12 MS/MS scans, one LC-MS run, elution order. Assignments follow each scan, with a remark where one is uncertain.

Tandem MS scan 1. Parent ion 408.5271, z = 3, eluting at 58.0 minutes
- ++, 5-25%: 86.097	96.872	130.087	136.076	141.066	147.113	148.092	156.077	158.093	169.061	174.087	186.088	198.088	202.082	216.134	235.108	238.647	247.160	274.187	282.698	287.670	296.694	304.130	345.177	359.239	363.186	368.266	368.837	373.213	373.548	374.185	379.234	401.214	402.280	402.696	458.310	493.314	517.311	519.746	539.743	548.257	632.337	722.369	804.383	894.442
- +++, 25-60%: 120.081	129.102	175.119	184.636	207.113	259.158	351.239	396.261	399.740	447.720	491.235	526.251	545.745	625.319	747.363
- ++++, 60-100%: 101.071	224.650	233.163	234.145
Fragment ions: nothing assigned
Interpretation: no reliable match

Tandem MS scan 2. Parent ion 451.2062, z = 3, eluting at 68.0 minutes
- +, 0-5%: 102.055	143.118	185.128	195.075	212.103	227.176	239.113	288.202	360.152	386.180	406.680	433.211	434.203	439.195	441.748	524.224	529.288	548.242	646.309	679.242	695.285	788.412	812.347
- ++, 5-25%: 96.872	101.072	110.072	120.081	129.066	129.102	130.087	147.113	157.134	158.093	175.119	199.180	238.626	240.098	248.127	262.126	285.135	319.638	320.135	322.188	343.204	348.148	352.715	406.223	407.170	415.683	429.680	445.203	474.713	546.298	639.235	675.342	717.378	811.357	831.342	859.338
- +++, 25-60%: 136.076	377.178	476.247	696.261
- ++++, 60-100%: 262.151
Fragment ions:
  175.119 y1 +R
  262.151 y2 +S
  377.178 y3 +N(deam)
  476.247 y4 +V
  238.626 y4 2+
  811.357 y7 +DGY
  474.713 y8 2+ +H
  548.242 y9 2+ +F
  158.093 y1-NH3
  360.152 y3-NH3
  239.113 b2-H2O
  240.098 b2-NH3
  386.180 b3-H2O
  524.224 b4-NH3
  262.126 b4-H2O 2+
  319.638 b5-H2O 2+
  695.285 b6-H2O
  348.148 b6-H2O 2+
  859.338 b7-NH3
  429.680 b7-H2O 2+
  101.072 a1
  445.203 p-H2O 3+
  285.135 int(FH)
  110.072 immonium H
  120.081 immonium F
  136.076 immonium Y
Interpretation: QQFHDGYVN(deam)SR (near certain)

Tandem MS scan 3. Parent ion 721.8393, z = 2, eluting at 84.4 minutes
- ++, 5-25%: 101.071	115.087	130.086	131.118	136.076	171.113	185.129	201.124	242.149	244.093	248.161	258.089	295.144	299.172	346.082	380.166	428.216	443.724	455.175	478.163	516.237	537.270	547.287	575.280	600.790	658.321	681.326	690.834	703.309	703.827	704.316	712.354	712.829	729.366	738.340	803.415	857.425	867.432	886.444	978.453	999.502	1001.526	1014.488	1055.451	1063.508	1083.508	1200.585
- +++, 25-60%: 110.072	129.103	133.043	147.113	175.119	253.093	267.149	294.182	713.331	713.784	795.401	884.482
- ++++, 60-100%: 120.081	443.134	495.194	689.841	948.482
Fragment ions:
  175.119 y1 +R
  738.340 y6
  948.482 y8 +PI
  1063.508 y9 +D
  1200.585 y10 +H
  600.790 y10 2+
  380.166 b3 +(cam)-ANH
  495.194 b4 +D
  884.482 y8-CH4SO
  478.163 b4-NH3
  101.071 a1
  689.841 p-CH4SO 2+
  712.829 p-H2O 2+
  713.331 p-NH3 2+
  110.072 immonium H
Interpretation: (cam)-ANHDPISDM(ox)LTR (long shot)

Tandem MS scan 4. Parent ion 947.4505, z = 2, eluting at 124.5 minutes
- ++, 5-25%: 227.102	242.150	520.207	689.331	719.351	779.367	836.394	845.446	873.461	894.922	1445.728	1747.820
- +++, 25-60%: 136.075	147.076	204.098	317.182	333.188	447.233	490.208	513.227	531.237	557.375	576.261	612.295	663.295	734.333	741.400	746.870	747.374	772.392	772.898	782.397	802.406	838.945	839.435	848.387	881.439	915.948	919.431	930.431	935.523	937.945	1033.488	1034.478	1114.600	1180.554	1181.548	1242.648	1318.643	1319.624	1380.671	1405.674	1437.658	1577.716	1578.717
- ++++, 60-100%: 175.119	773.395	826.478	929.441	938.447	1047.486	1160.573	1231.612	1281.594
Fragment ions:
  147.076 y1 +Q
  204.098 y2 +G
  317.182 y3 +L
  576.261 y6 +SGD
  663.295 y7 +S
  734.333 y8 +A
  490.208 b4
  848.387 b8
  919.431 b9 +A
  1047.486 b10 +Q
  1160.573 b11 +I
  1231.612 b12 +A
  1318.643 b13 +S
  1405.674 b14 +S
  1577.716 b16 +GD
  1747.820 b18 +LG
  938.447 p-H2O 2+
  1578.717 b16 isotope
Interpretation: RSMN(deam)GVTTAQIASSGDLGQ (very likely)

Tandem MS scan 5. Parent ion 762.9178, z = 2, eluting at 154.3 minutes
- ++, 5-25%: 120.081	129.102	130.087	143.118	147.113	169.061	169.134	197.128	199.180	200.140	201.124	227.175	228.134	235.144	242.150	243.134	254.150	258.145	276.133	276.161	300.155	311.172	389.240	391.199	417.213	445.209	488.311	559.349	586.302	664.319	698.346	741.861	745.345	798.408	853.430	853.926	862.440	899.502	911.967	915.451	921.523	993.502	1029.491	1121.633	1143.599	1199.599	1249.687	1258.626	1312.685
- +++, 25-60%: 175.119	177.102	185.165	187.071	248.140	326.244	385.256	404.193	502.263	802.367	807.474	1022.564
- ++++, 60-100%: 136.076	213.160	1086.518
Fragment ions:
  175.119 y1 +R
  385.256 y3 +PL
  807.474 y7
  921.523 y8 +N
  1022.564 y9 +T
  1121.633 y10 +V
  1249.687 y11 +Q
  276.133 b2 +(cam)-FA
  404.193 b3 +Q
  586.302 b5-H2O
  177.102 a1
  248.140 a2
  120.081 immonium F
Interpretation: (cam)-FAQVTNPPIDPLR (long shot)

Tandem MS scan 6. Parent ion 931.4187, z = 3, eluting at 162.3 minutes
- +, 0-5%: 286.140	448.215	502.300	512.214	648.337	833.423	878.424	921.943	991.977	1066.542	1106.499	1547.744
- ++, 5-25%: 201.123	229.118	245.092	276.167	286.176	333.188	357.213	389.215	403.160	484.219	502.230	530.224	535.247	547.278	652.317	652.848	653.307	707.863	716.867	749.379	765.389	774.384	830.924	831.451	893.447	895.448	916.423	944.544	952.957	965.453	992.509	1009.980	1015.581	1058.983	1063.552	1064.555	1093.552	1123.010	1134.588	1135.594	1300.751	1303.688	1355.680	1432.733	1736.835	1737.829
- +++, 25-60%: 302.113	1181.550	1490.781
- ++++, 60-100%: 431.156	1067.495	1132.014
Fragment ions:
  276.167 y2 +TR
  333.188 y3 +G
  448.215 y4 +D
  535.247 y5 +S
  648.337 y6 +L
  749.379 y7 +T
  878.424 y8 +E
  965.453 y9 +S
  1093.552 y10 +K
  547.278 y10 2+
  1303.688 y12 +PI
  1432.733 y13 +E
  716.867 y13 2+
  1547.744 y14 +D
  774.384 y14 2+
  830.924 y15 2+ +L
  895.448 y16 2+ +E
  952.957 y17 2+ +D
  1009.980 y18 2+ +N
  1067.495 y19 2+ +D
  1132.014 y20 2+ +E
  1181.550 y21 2+ +V
  245.092 b2 +FN(-nh3)
  302.113 b3 +G
  431.156 b4 +E
  530.224 b5 +V
  707.863 y13-H2O 2+
  1058.983 y19-NH3 2+
  1123.010 y20-H2O 2+
  512.214 b5-H2O
  403.160 a4
  502.230 a5
  201.123 int(LS)
  229.118 int(EV)
  286.140 int(GEV)
Interpretation: FN(-nh3)GEVEDNDELDEPIKSETLSDGTR (likely)

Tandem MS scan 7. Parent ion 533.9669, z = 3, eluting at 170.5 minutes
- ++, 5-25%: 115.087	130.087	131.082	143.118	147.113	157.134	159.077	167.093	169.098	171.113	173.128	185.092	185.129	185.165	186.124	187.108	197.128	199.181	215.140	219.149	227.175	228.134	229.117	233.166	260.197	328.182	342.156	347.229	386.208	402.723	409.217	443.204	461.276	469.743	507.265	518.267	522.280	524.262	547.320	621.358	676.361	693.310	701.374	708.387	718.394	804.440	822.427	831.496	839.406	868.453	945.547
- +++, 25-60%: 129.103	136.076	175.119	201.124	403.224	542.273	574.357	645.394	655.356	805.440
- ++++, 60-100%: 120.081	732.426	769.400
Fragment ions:
  147.113 y1 +K
  260.197 y2 +L
  347.229 y3 +S
  461.276 y4 +N
  574.357 y5 +L
  645.394 y6 +A
  732.426 y7 +S
  831.496 y8 +V
  945.547 y9 +N
  342.156 b2 +(cam)-HF
  443.204 b3 +T
  542.273 b4 +V
  655.356 b5 +L
  328.182 b5 2+
  769.400 b6 +N
  129.103 y1-H2O
  130.087 y1-NH3
  621.358 y12-NH3 2+
  524.262 b4-H2O
  469.743 b8-NH3 2+
  718.394 b13-H2O 2+
  167.093 a1
  131.082 int(SA-CO)
  157.134 int(AL-CO)
  159.077 int(SA)
  169.098 int(VS-H2O)
  173.128 int(TV-CO)
  185.129 int(AL)
  187.108 int(VS)
  201.124 int(TV)
  228.134 int(LN)
  120.081 immonium F
Interpretation: (cam)-HFTVLNVSALNSLK (toss-up); else H(cam)FTVLNVSALNSLK (long shot)

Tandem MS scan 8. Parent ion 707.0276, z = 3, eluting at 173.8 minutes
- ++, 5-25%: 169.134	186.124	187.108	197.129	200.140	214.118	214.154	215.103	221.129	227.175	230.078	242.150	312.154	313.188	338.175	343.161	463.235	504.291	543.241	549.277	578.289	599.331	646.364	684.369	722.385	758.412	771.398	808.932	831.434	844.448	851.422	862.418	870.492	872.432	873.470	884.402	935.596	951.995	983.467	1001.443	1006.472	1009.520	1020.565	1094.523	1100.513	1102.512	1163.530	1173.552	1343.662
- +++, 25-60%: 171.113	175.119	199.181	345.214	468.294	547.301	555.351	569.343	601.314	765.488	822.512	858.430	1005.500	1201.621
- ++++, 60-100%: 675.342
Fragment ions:
  175.119 y1 +R
  547.301 y4 +PFQ
  646.364 y5 +V
  1020.565 y8 +FNI
  758.412 y13 2+
  808.932 y14 2+ +T
  844.448 y15 2+ +A
  951.995 y18 2+ +SGA
  1009.520 y19 2+ +D
  215.103 b2 +VD
  187.108 a2
Interpretation: VDSGAATSSLHAFNIVPFQR with an M+2 precursor (very likely)

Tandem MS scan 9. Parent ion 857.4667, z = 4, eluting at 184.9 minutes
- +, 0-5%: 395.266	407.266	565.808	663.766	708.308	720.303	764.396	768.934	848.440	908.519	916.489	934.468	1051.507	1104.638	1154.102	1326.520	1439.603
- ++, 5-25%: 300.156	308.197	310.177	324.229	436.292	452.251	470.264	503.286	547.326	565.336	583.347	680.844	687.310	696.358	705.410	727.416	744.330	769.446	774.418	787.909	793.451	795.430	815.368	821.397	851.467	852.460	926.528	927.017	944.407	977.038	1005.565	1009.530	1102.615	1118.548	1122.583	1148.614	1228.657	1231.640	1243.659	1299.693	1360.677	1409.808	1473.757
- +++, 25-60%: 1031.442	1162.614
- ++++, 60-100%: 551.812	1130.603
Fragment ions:
  310.177 y2 +YK
  696.358 y6
  795.430 y7 +V
  908.519 y8 +I
  1005.565 y9 +P
  503.286 y9 2+
  1102.615 y10 +P
  551.812 y10 2+
  1409.808 y13 +PPI
  705.410 y13 2+
  977.038 y18 2+
  300.156 b3 +LAD
  764.396 b7
  1118.548 b10 +PQE
  1231.640 b11 +L
  1360.677 b12 +E
  680.844 b12 2+
  1473.757 b13 +I
  787.909 b14 2+ +T
  1162.614 b21 2+
  1154.102 b21-NH3 2+
  308.197 int(PPI)
  407.266 int(PPIV)
  436.292 int(KPPI)
  565.336 int(PPIVGT)
Interpretation: LADIVDHPQELEITGEQKPPIPPIVGTVEYK with an M+1 precursor (near certain)

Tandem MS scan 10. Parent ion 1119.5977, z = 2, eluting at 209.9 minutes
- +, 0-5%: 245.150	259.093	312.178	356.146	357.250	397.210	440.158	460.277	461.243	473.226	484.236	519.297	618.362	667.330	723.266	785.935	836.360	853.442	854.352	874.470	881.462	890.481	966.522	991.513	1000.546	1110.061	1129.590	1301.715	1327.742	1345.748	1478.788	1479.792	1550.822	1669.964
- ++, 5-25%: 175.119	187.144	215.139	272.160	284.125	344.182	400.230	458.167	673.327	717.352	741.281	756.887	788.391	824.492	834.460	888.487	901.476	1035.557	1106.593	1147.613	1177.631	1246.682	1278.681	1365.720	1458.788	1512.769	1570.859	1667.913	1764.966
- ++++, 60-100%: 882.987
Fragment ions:
  175.119 y1 +R
  400.230 y3 +PQ
  717.352 y6 +TTD
  788.391 y7 +A
  901.476 y8 +L
  1000.546 y9 +V
  1147.613 y10 +F
  1246.682 y11 +V
  1345.748 y12 +V
  1570.859 y14 +PQ
  785.935 y14 2+
  1667.913 y15 +P
  834.460 y15 2+
  1764.966 y16 +P
  882.987 y16 2+
  215.139 b2 +TL
  344.182 b3 +E
  473.226 b4 +E
  667.330 b6 +PP
  991.513 b9 +PQV
  1327.742 y12-H2O
  874.470 y16-NH3 2+
  187.144 a2
  259.093 int(EE)
  356.146 int(EEP)
  618.362 int(PPPQVV)
Interpretation: TLEEPPPQVVFVLATTDPQR with an M+1 precursor (near certain)

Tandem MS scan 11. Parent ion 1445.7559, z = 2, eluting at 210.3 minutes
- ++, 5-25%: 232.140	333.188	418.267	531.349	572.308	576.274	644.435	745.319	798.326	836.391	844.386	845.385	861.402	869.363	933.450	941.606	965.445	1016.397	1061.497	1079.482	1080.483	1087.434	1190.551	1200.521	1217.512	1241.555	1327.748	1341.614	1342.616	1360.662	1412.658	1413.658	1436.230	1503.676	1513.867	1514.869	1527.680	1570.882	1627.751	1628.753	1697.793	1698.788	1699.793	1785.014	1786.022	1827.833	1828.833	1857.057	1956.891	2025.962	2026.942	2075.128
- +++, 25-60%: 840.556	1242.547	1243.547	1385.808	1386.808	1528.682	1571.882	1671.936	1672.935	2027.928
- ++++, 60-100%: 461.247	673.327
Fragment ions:
  418.267 y4
  531.349 y5 +L
  644.435 y6 +L
  840.556 y8 +PV
  941.606 y9 +T
  1385.808 y13
  1513.867 y15 +GA
  1570.882 y16 +G
  1671.936 y17 +T
  1785.014 y18 +I
  1503.676 b15
  798.326 b7-NH3
  869.363 b8-NH3
  1016.397 b9-NH3
  1087.434 b10-NH3
  1200.521 b11-NH3
  1436.230 p-NH3 2+
  1386.808 y13 isotope
  1514.869 y15 isotope
  1571.882 y16 isotope
  1672.935 y17 isotope
  1786.022 y18 isotope
Interpretation: QVEDTNQAM(ox)AITGGAPAEFTPVLLGITK with an M+2 precursor (very likely)

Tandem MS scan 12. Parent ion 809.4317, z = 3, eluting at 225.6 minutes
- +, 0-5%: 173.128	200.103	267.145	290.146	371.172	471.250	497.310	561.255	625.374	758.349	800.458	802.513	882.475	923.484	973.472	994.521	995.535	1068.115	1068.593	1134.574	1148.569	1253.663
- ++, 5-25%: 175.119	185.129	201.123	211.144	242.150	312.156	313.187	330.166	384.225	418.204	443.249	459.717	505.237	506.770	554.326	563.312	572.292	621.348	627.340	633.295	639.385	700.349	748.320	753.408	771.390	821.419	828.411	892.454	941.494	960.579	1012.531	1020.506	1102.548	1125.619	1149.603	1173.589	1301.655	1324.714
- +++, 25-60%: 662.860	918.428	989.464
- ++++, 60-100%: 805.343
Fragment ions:
  175.119 y1 +R
  290.146 y2 +D
  418.204 y4 +GA
  505.237 y5 +S
  633.295 y6 +Q
  748.320 y7 +D
  805.343 y8 +G
  918.428 y9 +I
  459.717 y9 2+
  989.464 y10 +A
  1102.548 y11 +I
  1173.589 y12 +A
  1301.655 y13 +Q
  201.123 b2 +LS
  330.166 b3 +E
  443.249 b4 +L
  572.292 b5 +E
  700.349 b6 +Q
  771.390 b7 +A
  828.411 b8 +G
  941.494 b9 +I
  1012.531 b10 +A
  1125.619 b11 +L
  1253.663 b12 +Q
  1324.714 b13 +A
  1148.569 y23-NH3 2+
  312.156 b3-H2O
  923.484 b9-H2O
  994.521 b10-H2O
  173.128 a2
  185.129 int(IA)
  200.103 int(QA)
  242.150 int(LQ)
  313.187 int(ALQ)
  384.225 int(ALQA)
Interpretation: LSELEQAGIALQAIAIGDQSGADR (very likely)

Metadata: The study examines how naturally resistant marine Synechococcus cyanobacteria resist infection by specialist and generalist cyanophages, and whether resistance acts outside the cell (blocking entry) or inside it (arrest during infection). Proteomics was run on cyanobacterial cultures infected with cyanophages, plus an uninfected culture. Conditions of this sample: organism: Synechococcus; treatment: cyanophage infection. The proteins underwent trypsin digestion. MS instrument: Q Exactive | fragmentation: HCD.